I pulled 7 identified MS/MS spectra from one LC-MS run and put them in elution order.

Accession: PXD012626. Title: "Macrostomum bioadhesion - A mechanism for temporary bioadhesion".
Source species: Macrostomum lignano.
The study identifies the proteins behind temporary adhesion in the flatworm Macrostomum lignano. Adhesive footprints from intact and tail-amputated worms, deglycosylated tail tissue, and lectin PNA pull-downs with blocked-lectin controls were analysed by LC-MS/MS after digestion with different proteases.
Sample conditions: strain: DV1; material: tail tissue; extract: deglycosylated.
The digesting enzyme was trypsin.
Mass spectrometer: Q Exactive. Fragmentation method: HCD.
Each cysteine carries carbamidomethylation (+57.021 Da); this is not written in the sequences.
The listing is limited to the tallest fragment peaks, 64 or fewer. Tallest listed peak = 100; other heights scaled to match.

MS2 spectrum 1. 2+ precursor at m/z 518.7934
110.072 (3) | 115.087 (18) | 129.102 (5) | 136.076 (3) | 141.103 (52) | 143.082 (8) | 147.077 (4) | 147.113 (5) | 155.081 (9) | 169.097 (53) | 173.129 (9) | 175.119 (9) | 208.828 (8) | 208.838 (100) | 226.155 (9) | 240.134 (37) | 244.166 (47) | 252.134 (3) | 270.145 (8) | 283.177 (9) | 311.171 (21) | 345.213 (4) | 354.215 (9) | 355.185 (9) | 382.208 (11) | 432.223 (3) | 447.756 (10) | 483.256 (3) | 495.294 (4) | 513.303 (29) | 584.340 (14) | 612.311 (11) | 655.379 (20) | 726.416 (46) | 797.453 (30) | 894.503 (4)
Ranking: {"AAPAAAAPATPK": "99%"}
Error: +0.9 ppm
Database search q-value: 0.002
Neutral mass: 1035.572 Da
Peaks accounted for:
- y1, 147.11
- y2, 244.17
- y3, 345.21
- y5, 513.30
- y6, 584.34
- y7, 655.38
- y8, 726.42
- y9, 797.45
- y10, 894.50
- y10²⁺, 447.76
- b2, 143.08
- b3, 240.13
- b4, 311.17
- b5, 382.21
- y1-H2O, 129.10
- y2-H2O, 226.16
- y5-H2O, 495.29
- a2, 115.09
- a4, 283.18
- a5, 354.22
- int AP-CO, 141.10
- int AP, 169.10
- int PAT-H2O, 252.13
- int PAT, 270.15

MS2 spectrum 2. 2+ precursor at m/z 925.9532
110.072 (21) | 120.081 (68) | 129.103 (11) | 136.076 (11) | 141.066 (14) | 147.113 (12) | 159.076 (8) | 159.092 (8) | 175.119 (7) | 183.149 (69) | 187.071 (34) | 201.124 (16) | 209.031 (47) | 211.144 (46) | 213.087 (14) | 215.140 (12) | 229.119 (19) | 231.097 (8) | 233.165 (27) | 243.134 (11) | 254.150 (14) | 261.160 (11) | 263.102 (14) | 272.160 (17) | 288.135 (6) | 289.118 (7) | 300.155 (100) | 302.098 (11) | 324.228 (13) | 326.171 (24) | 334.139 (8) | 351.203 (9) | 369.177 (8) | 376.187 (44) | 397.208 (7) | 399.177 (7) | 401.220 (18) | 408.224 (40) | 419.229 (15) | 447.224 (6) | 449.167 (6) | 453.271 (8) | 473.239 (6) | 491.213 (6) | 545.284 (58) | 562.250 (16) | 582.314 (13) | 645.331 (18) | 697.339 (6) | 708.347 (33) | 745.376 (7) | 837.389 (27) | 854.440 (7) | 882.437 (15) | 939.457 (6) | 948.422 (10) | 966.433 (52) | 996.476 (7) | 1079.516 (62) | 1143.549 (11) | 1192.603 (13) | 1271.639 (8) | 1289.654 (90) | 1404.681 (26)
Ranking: {"ADLFDPIIEEYHGGFK": "99%"}
Error: +1.7 ppm
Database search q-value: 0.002
Neutral mass: 1849.892 Da
Peaks accounted for:
- y1, 147.11
- y3, 351.20
- y4, 408.22
- y5, 545.28
- y6, 708.35
- y7, 837.39
- y8, 966.43
- y9, 1079.52
- y10, 1192.60
- y11, 1289.65
- y11²⁺, 645.33
- y12, 1404.68
- b2, 187.07
- b3, 300.16
- b4, 447.22
- b5, 562.25
- b10, 1143.55
- y1-H2O, 129.10
- y8-H2O, 948.42
- y11-H2O, 1271.64
- a2, 159.08
- a3, 272.16
- a4, 419.23
- int PI-CO, 183.15
- int DL-CO, 201.12
- int PI, 211.14
- int DP, 213.09
- int IE-CO, 215.14
- int DL, 229.12
- int LF-CO, 233.17
- int IE, 243.13
- int LF, 261.16
- int FD, 263.10
- int PII, 324.23
- int DPI, 326.17
- int DLF, 376.19
- int HGGF, 399.18
- int PIIE, 453.27
- int LFDP, 473.24
- int DLFD, 491.21
- int PIIEE, 582.31
- int PIIEEY, 745.38
- immonium H, 110.07
- immonium F, 120.08
- immonium Y, 136.08

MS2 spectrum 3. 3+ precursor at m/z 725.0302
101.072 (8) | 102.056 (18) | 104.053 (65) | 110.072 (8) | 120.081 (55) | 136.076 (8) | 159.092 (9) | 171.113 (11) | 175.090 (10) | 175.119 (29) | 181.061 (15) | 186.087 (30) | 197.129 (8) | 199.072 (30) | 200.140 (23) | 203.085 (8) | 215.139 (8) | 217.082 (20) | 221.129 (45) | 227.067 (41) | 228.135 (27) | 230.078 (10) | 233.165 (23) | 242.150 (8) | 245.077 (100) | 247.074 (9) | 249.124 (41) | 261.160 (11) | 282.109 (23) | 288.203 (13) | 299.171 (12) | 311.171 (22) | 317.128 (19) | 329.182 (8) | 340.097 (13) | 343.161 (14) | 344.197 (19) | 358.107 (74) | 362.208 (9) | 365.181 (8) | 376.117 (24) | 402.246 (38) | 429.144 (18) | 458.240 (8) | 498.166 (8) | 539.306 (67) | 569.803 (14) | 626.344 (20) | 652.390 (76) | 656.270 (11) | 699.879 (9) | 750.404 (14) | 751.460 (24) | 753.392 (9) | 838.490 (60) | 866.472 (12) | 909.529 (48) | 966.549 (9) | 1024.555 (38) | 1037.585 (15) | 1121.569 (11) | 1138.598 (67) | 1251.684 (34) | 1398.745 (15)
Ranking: {"EDMANLTFLNDASVLHNLR": "99%"}
Error: +2.5 ppm
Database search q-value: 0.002
Neutral mass: 2172.069 Da
Peaks accounted for:
- y1, 175.12
- y2, 288.20
- y3, 402.25
- y4, 539.31
- y5, 652.39
- y6, 751.46
- y7, 838.49
- y8, 909.53
- y9, 1024.56
- y10, 1138.60
- y10²⁺, 569.80
- y11, 1251.68
- y11²⁺, 626.34
- y12, 1398.75
- y12²⁺, 699.88
- y13²⁺, 750.40
- b2, 245.08
- b3, 376.12
- y10-NH3, 1121.57
- b2-H2O, 227.07
- b3-H2O, 358.11
- b4-H2O, 429.14
- b6-H2O, 656.27
- a1, 102.06
- a2, 217.08
- int MA-CO, 175.09
- int AN, 186.09
- int LT-H2O, 197.13
- int NL-CO, 200.14
- int MA, 203.09
- int LT, 215.14
- int TF-CO, 221.13
- int NL, 228.14
- int ND, 230.08
- int FL-CO, 233.17
- int DM, 247.07
- int TF, 249.12
- int FL, 261.16
- int ANL, 299.17
- int NLT-H2O, 311.17
- int MAN, 317.13
- int NLT, 329.18
- int LND, 343.16
- int LTF-H2O, 344.20
- int LTF, 362.21
- immonium M, 104.05
- immonium H, 110.07
- immonium F, 120.08

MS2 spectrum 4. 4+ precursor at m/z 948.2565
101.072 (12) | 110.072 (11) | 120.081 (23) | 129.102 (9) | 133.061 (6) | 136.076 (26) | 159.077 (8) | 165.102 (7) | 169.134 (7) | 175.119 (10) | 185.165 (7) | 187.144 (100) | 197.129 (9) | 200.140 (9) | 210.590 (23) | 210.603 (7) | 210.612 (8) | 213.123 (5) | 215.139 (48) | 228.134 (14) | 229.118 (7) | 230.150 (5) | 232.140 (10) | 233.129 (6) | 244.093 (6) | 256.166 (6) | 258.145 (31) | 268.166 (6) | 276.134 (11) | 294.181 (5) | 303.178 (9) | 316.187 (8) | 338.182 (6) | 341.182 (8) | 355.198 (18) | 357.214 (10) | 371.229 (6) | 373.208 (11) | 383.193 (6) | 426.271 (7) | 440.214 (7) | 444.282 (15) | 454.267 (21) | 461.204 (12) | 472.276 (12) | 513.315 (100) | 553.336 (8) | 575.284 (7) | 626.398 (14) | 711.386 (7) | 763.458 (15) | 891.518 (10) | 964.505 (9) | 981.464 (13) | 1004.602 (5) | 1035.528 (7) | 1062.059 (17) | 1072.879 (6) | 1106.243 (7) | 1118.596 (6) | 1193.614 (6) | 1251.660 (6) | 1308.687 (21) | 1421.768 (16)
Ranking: {"TLTGVVIDSGDGVTHVIPVADGYVIGSCIQHIPIAGR as its M+3 isotope": "99%"}
Neutral mass: 3788.997 Da (M+3 peak)
Peaks accounted for:
- y1, 175.12
- y2, 232.14
- y3, 303.18
- y5, 513.32
- y6, 626.40
- y7, 763.46
- y8, 891.52
- y9, 1004.60
- y11, 1251.66
- y12, 1308.69
- y13, 1421.77
- y13²⁺, 711.39
- y20²⁺, 1062.06
- y21²⁺, 1118.60
- y31³⁺, 1072.88
- b2, 215.14
- b3, 316.19
- b4, 373.21
- b5, 472.28
- b2-H2O, 197.13
- b4-H2O, 355.20
- b5-H2O, 454.27
- b6-H2O, 553.34
- a2, 187.14
- a5, 444.28
- int TG, 159.08
- int ID, 229.12
- int ADG, 244.09
- int GVV, 256.17
- int TGV, 258.15
- int PVA, 268.17
- int VTH, 338.18
- int TGVV, 357.21
- int LTGV, 371.23
- int PVAD, 383.19
- int PVADG, 440.21
- immonium Q, 101.07
- immonium H, 110.07
- immonium Y, 136.08

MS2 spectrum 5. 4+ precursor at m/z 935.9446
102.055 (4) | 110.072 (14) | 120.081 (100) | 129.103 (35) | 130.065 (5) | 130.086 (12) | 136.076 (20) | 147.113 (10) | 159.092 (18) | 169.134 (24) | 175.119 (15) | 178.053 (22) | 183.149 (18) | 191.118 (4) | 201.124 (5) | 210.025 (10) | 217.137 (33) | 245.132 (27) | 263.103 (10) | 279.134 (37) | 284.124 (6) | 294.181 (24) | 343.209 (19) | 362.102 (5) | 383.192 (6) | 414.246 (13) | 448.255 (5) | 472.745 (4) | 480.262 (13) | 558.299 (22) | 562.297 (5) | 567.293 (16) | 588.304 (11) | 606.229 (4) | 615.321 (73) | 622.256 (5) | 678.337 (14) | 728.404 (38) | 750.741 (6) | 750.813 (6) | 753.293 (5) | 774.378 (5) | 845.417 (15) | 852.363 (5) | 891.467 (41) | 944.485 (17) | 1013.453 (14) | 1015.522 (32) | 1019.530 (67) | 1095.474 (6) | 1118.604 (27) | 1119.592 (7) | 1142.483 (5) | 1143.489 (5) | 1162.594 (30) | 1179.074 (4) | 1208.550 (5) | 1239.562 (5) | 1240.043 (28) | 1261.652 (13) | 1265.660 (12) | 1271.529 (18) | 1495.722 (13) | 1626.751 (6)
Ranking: {"KVGYNPDAVAFVPISGWHGDNMIEESNNMSWFK as its M+1 isotope": "90%"}
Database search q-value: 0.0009
Neutral mass: 3739.749 Da (M+1 peak)
Peaks accounted for:
- y1, 147.11
- y2, 294.18
- y3, 480.26
- y4, 567.29
- y8, 1013.45
- y9, 1142.48
- y10, 1271.53
- y21²⁺, 1240.04
- b4, 448.26
- b5, 562.30
- b7, 774.38
- b8, 845.42
- b9, 944.49
- b9²⁺, 472.75
- b10, 1015.52
- b11, 1162.59
- b12, 1261.65
- y1-H2O, 129.10
- y1-NH3, 130.09
- int PDA, 284.12
- int PDAV, 383.19
- int PISGWH, 678.34
- immonium E, 102.06
- immonium H, 110.07
- immonium F, 120.08
- immonium Y, 136.08
- immonium W, 159.09
- y9 isotope, 1143.49

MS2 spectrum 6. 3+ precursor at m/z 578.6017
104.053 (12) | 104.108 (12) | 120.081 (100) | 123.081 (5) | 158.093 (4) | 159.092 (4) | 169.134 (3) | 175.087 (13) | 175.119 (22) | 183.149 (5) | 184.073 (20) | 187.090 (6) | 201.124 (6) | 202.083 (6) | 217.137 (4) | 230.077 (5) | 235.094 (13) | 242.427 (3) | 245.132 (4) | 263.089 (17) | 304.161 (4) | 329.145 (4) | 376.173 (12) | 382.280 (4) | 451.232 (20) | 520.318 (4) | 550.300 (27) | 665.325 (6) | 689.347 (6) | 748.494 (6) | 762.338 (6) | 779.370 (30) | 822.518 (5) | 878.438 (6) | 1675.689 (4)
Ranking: {"MMIMNSFVNDVFER as its M+1 isotope": "99%"}
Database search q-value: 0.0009
Neutral mass: 1732.783 Da (M+1 peak)
Peaks accounted for:
- y1, 175.12
- y2, 304.16
- y3, 451.23
- y4, 550.30
- y5, 665.33
- y6, 779.37
- y7, 878.44
- b2, 263.09
- b3, 376.17
- y1-NH3, 158.09
- y6-NH3, 762.34
- a2, 235.09
- int NS-H2O, 184.07
- int NS, 202.08
- int MI-CO, 217.14
- int ND, 230.08
- int MI, 245.13
- int VND, 329.15
- immonium M, 104.05
- immonium F, 120.08

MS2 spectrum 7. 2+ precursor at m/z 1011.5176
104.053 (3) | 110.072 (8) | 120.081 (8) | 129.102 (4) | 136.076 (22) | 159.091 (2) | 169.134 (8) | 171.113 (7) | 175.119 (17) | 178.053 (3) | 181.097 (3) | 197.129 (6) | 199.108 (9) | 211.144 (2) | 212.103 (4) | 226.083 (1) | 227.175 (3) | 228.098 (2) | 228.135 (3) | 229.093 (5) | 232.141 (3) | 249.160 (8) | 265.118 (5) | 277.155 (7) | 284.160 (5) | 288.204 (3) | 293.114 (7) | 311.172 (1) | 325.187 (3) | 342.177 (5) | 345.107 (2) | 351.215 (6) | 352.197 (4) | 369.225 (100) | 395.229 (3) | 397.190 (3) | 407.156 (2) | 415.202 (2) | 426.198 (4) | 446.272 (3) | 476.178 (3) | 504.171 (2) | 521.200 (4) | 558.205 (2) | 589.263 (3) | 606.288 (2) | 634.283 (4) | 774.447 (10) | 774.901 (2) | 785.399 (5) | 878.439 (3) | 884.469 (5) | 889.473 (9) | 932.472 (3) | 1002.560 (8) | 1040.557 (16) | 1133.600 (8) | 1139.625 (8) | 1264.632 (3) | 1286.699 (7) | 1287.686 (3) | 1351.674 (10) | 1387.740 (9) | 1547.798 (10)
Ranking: {"YENNLTFVGVVGMLDPPR as its M+1 isotope": "99%"}
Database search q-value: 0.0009
Neutral mass: 2021.021 Da (M+1 peak)
Peaks accounted for:
- y1, 175.12
- y3, 369.23
- y7, 785.40
- y8, 884.47
- y10, 1040.56
- y11, 1139.63
- y12, 1286.70
- y13, 1387.74
- b2, 293.11
- b3, 407.16
- b4, 521.20
- b5, 634.28
- y3-H2O, 351.22
- y3-NH3, 352.20
- b4-NH3, 504.17
- a2, 265.12
- a5, 606.29
- int NL, 228.14
- int NN, 229.09
- int NNL, 342.18
- immonium M, 104.05
- immonium F, 120.08
- immonium Y, 136.08